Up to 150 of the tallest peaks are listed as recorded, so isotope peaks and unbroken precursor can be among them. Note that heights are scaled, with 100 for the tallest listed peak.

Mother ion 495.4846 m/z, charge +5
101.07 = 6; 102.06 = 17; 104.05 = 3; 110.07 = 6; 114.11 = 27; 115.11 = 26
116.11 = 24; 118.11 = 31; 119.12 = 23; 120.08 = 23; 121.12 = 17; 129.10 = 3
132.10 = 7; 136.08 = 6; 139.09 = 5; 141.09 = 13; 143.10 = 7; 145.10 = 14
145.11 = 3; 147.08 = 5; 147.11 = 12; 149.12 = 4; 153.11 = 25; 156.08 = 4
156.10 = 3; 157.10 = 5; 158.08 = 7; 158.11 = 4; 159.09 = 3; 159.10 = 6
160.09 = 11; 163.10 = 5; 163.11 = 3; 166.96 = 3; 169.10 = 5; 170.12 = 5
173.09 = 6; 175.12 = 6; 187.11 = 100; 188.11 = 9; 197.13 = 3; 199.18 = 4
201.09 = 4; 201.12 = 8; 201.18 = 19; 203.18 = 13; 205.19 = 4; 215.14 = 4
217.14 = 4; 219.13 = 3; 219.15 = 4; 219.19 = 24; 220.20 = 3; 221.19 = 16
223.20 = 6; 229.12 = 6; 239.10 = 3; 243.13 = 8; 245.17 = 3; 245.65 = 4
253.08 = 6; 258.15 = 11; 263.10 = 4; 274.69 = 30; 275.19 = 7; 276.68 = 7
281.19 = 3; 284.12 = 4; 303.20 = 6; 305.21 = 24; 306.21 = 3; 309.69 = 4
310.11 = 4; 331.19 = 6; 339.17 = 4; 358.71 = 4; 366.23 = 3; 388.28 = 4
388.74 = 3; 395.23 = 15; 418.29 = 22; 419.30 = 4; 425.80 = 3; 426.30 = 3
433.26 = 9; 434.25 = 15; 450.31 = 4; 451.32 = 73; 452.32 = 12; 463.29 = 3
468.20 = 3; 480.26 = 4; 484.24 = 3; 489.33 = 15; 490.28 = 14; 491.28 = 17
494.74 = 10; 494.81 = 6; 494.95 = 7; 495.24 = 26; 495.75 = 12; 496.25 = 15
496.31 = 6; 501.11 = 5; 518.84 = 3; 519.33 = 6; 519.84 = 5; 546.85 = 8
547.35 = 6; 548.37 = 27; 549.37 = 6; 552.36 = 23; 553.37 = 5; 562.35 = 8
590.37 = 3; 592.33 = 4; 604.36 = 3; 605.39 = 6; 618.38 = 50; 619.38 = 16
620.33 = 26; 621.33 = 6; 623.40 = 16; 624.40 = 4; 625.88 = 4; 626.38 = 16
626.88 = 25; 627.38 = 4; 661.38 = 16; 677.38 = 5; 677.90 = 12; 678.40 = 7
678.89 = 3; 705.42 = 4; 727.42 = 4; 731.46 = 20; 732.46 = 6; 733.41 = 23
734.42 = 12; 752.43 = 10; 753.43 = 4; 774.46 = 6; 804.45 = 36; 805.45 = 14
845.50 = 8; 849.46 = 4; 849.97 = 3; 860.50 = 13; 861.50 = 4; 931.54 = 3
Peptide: (+304.21)-QGLGK(+304.21)FDVEDIDPK(+304.21)
Confidence: 98%
Alternative assignments: none in contention
PTMs: an iTRAQ 8-plex tag on the N-terminus, an iTRAQ 8-plex tag on K5 and an iTRAQ 8-plex tag on K14
Elemental formula: C90[13C]21H181N26[15N]3O33
Monoisotopic mass: 2472.3992 Da
Intensity explained: 26%
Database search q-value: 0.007
Residues whose order the peaks leave open: G2-K5, F6-D7, E9-D10, I11-D12
Peak labels:
451.32,y1+
548.37,y2+
274.69,y2++
388.74,y4++
433.26,b1+
546.85,b5++
677.90,b7++
727.42,b8++
849.46,b10++
101.07,imm Q
102.06,imm E
305.21,tag ion
114.11,tag reporter
115.11,tag reporter
116.11,tag reporter
118.11,tag reporter
119.12,tag reporter
121.12,tag reporter
275.19,y2++ M+1
306.21,tag ion M+1
452.32,y1+ M+1
547.35,b5++ M+1
549.37,y2+ M+1
678.40,b7++ M+1
849.97,b10++ M+1

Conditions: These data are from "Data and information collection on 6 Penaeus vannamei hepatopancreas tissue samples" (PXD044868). Organism(s): Penaeus vannamei. The sample: material: hepatopancreas; treatment: white spot syndrome virus infection; time: 12 h post infection. The peptides come from proteins digested with trypsin. Spectra from Q Exactive HF.